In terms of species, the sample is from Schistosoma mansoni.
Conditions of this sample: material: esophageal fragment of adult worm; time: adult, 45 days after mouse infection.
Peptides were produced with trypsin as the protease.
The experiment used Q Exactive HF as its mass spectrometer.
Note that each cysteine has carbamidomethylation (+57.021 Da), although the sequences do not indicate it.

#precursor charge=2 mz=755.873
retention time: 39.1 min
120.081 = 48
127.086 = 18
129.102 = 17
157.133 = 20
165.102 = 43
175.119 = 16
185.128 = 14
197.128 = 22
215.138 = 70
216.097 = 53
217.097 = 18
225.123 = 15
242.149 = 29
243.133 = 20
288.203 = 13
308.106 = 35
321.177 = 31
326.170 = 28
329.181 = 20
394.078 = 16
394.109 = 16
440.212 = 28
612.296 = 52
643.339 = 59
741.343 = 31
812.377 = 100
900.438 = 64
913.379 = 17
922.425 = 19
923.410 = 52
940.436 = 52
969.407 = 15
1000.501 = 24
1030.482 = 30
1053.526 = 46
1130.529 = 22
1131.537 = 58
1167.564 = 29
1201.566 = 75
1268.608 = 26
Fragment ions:
- 321.18: y3 +SSK
- 612.30: y5 +YQ
- 741.34: y6 +E
- 812.38: y7 +A
- 940.44: y8 +Q
- 1053.53: y9 +L
- 1167.56: y10 +N
- 1268.61: y11 +T
- 243.13: b2 +EI
- 129.10: y1-H2O
- 922.43: y8-H2O
- 923.41: y8-NH3
- 225.12: b2-H2O
- 326.17: b3-H2O
- 440.21: b4-H2O
- 215.14: a2
- 216.10: int TN
- 242.15: int LQ
- 329.18: int ITN
Matches:
#1 EITNLQAEYQSSK, probability 0.99
Modified residues: none; Elemental formula: C64H103N17O25; Share of listed intensity explained: 53%; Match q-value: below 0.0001; Protein match: Kinesin heavy chain (A0A3Q0KBF8); Residues whose order the peaks leave open: E1-I2, Y9-Q10, S11-K13
Apparently also in the isolation window: FCATEGAEPEEIR, 2+, precursor 754.84. Ions: y1 175.12, y2 288.20, b2 308.11, y5 643.34, y8 900.44, y10 1130.53, y11 1201.57